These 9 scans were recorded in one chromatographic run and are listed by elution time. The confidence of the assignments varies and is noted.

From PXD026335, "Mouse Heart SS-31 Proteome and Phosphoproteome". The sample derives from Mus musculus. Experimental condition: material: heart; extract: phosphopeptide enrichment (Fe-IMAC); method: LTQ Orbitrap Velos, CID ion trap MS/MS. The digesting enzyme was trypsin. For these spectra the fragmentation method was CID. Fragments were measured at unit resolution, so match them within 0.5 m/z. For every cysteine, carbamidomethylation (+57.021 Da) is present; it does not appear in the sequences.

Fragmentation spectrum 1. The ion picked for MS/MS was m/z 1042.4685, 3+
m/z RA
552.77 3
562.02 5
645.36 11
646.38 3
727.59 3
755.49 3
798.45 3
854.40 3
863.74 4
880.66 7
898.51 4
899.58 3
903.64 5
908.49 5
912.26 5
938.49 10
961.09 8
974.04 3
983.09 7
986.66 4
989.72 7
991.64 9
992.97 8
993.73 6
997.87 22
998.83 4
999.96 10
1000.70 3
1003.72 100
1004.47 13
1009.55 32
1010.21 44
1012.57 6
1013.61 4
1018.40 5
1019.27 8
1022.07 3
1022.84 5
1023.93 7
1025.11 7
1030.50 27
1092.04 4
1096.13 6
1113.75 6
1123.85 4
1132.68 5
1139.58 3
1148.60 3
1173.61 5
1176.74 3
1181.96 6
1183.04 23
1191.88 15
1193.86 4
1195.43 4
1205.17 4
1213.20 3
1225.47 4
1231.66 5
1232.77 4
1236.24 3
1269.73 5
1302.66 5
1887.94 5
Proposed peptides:
  ASSASGQSSPGKDAAPESSALHTTSS[+79.9663]PTSQGR selected as M+1, probability 70%
  ASSASGQSSPGKDAAPESSALHTTS[+79.9663]SPTSQGR selected as M+1, probability 10%
The peaks do not settle the modification site.
Fragment matches for the leading candidate:
1003.72,b22-H2O++ or y10-H3PO4
1009.55,precursor-H3PO4+++
1191.88,b26-H3PO4++
645.36,y6
938.49,y18-H2O++
991.64,y20-H3PO4++
983.09,y19++
1113.75,b24++
1302.66,b15
898.51,y18-H3PO4++
646.38,y6 iso1

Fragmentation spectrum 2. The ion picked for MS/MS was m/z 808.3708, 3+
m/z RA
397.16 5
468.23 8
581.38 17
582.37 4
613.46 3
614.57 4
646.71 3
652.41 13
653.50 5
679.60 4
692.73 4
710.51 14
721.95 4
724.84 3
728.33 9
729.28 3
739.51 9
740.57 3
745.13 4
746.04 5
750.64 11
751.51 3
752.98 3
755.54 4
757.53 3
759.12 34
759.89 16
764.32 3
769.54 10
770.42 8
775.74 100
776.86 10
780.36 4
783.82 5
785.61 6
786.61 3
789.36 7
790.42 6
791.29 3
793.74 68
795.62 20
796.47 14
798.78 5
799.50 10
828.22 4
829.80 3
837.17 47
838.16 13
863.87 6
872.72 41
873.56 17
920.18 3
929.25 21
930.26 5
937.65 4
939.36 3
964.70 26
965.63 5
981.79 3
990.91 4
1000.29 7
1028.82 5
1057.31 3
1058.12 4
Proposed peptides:
  AAS[+79.9663]GGAALASPGPGSGSGTPTGSGGKER selected as M+1, probability 80%
Fragment matches:
775.74,precursor-H3PO4+++
793.74,y18++
837.17,y19++ or b10
872.72,y20++
759.12,b19-H2O++
964.70,y22++
929.25,y21++
581.38,b8-H3PO4
652.41,b9-H3PO4
739.51,b10-H3PO4
468.23,b7-H3PO4
653.50,b9-H3PO4 iso1
397.16,b6-H3PO4
582.37,b8-H3PO4 iso1
740.57,b10-H3PO4 iso1

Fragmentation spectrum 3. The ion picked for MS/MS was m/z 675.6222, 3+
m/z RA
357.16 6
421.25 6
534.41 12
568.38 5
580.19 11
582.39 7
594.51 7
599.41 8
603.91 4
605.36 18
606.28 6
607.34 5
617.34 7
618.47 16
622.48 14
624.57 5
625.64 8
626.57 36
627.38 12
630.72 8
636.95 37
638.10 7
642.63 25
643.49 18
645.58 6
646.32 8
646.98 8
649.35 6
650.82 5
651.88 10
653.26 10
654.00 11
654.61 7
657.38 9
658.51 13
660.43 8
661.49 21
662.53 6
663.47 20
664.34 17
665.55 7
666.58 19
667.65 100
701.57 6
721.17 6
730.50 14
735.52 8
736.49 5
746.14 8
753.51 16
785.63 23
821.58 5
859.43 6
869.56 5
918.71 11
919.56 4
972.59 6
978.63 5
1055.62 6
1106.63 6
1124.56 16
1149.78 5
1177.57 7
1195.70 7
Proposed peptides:
  STS[+79.9663]VDDTDKSSSEAIM[+15.9949]VR selected as M+1, probability 35%
  S[+79.9663]TSVDDTDKSSSEAIM[+15.9949]VR selected as M+1, probability 10%
  ST[+79.9663]SVDDTDKSSSEAIM[+15.9949]VR selected as M+1, probability 5%
  STSVDDTDKSS[+79.9663]SEAIM[+15.9949]VR selected as M+1, probability 5%
The peaks do not settle the modification site.
Fragment matches for the leading candidate:
636.95,b12-H2O++
642.63,precursor-H3PO4+++
785.63,y14++
661.49,b13-H3PO4++ or y12-H2O++
605.36,y5
753.51,b15-H3PO4++
534.41,y4
918.71,y16++
746.14,b14++
606.28,y5 iso1
421.25,y3
357.16,b4-H3PO4
869.56,y16-H3PO4++
821.58,y7

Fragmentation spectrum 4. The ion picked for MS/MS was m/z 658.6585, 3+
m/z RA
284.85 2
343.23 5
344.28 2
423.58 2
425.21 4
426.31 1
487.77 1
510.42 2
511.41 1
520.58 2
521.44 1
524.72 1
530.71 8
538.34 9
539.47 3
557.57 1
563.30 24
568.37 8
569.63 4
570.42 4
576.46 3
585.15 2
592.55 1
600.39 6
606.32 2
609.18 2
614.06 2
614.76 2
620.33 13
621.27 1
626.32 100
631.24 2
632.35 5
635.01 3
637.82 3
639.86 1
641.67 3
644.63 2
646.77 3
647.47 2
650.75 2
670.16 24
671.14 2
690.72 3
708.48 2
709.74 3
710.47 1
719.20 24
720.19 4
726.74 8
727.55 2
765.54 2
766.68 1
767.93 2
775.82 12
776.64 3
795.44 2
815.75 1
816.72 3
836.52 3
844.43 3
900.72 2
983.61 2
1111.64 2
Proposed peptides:
  TGEHLGLQFQQS[+79.9663]PKPAR, probability 99%
Monoisotopic mass: 1972.9520 Da | Species: Mus musculus | Peptide ends: one end was not made by the enzyme
Fragment matches:
626.32,precursor-H3PO4+++
719.20,y12++
563.30,y14+++
670.16,y12-H3PO4++
620.33,b11++
775.82,y13++
538.34,b5
530.71,y14-H3PO4+++
568.37,y5
343.23,y3
425.21,b4
836.52,b8
539.47,b5 iso1
708.48,b7
426.31,b4 iso1

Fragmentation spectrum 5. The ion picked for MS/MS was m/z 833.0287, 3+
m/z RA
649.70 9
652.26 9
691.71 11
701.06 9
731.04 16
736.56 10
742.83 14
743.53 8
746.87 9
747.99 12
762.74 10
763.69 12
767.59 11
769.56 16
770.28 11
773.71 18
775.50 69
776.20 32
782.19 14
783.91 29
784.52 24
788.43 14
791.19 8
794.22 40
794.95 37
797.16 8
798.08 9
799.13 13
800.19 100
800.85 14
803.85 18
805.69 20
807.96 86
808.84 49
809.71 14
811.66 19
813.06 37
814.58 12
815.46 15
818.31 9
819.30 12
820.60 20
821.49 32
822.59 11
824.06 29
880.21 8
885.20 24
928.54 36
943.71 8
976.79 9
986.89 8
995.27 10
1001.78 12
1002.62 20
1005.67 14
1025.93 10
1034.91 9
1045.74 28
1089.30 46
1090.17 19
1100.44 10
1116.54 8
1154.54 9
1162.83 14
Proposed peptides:
  ATFSSM[+15.9949]SGLDSVSDSGEGRGS[+79.9663]PLR selected as M+1, probability 30%
Fragment matches:
800.19,precursor-H3PO4+++
775.50,y22+++
1089.30,y21++
928.54,y18++
1045.74,y20++
885.20,y17++
1162.83,y22++
1100.44,b11

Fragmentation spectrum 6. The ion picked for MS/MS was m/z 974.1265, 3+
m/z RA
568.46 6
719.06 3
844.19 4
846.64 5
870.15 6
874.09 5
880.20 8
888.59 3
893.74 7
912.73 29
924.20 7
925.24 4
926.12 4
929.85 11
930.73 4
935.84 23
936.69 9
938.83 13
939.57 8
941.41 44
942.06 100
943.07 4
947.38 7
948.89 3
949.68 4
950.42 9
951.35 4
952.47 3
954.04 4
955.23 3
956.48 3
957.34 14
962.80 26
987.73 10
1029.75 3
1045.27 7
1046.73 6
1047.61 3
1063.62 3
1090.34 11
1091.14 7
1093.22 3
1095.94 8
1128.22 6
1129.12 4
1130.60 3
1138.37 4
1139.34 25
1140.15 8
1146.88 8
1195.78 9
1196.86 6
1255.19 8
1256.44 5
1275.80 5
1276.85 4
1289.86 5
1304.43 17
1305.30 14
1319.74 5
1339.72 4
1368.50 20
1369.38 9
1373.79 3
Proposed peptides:
  GQGAGCLSTDTGEHLGLQFQQS[+79.9663]PKPAR, probability 99%
Monoisotopic mass: 2919.3335 Da | Species: Mus musculus | Peptide ends: one end was not made by the enzyme
Fragment matches:
941.41,precursor-H3PO4+++
912.73,y25+++
1139.34,y20++
1368.50,y25++
1304.43,y23++
938.83,y17-H3PO4++
1090.34,y20-H3PO4++
987.73,y17++
1195.78,y21++
1146.88,y21-H3PO4++
1255.19,y23-H3PO4++
947.38,b10
1128.22,b22-H3PO4++
1046.73,y19-H3PO4++
568.46,y5
1275.80,y22++
1339.72,y24++
1373.79,b26++

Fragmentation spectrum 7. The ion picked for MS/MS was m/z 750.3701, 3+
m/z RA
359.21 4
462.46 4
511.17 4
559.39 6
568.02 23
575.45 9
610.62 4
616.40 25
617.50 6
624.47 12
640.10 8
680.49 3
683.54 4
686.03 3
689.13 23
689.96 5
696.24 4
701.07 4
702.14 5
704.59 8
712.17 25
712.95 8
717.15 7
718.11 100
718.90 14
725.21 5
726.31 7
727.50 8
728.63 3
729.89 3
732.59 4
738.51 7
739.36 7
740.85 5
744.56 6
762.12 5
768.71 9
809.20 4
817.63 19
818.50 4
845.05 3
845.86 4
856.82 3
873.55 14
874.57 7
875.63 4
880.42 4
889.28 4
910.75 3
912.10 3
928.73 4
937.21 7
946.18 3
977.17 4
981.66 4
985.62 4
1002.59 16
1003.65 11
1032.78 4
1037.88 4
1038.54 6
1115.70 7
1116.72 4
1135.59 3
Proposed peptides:
  PAQS[+79.9663]ASRENLLEEQGSIALR, probability 65%
  PAQSAS[+79.9663]RENLLEEQGSIALR, probability 30%
The peaks do not settle the modification site.
Species: Mus musculus
Fragment matches for the leading candidate:
718.11,precursor-H3PO4+++
616.40,y6
689.13,b12++
568.02,b10++
817.63,b14++
1002.59,y9
873.55,y8
624.47,b11++
1003.65,y9 iso1
768.71,b14-H3PO4++
575.45,b11-H3PO4++
640.10,b12-H3PO4++
704.59,b13-H3PO4++
874.57,y8 iso1
1115.70,y10
559.39,y5
617.50,y6 iso1
1116.72,y10 iso1
981.66,b18++
359.21,y3
977.17,y17++
462.46,b9-H3PO4++

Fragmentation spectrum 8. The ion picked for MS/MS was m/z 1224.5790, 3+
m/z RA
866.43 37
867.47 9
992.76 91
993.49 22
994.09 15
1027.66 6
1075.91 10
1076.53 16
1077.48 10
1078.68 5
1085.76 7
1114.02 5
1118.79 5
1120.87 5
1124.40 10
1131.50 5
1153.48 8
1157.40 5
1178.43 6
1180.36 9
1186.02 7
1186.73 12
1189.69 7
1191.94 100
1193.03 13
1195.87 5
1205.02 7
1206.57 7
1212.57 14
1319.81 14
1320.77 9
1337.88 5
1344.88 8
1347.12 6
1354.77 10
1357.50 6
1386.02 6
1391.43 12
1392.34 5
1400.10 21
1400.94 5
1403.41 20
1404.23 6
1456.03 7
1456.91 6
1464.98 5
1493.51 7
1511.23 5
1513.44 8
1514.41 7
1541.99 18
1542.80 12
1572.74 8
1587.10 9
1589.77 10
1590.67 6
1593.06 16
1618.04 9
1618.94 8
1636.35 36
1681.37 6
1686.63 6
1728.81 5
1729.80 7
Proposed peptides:
  ITSVSTGNLCTEEQS[+79.9663]PPPRPEAYPIPTQTYTR selected as M+1, probability 75%
  ITSVSTGNLCTEEQ[+0.9840]SPPPRPEAY[+79.9663]PIPTQTYTR, probability 10%
  ITSVSTGNLCTEEQSPPPRPEAY[+79.9663]PIPTQ[+0.9840]TYTR, probability 5%
Species: Mus musculus
Fragment matches for the leading candidate:
1191.94,precursor-H3PO4+++
992.76,y17++
866.43,y7
1400.10,y23++
1403.41,b25++
1541.99,y26++
1076.53,y9
1319.81,y22++
1186.73,y31+++
1075.91,y18++
1077.48,y9 iso1
1589.77,b15-H3PO4
1587.10,y28-H3PO4++
867.47,y7 iso1
1513.44,y25++
1590.67,b15-H3PO4 iso1
1686.63,b16-H3PO4
1728.81,y30++

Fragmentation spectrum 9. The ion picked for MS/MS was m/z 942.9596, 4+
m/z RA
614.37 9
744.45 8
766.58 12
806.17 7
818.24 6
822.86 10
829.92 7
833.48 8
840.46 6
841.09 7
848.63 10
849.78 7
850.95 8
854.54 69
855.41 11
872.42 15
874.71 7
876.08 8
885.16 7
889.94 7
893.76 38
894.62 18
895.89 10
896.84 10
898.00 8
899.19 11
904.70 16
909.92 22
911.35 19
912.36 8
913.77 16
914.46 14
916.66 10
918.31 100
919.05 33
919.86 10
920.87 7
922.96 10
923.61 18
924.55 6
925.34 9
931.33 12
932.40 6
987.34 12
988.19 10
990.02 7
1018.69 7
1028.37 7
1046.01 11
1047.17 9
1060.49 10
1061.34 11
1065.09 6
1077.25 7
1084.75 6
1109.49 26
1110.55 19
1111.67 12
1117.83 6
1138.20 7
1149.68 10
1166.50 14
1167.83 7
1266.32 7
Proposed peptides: no reliable match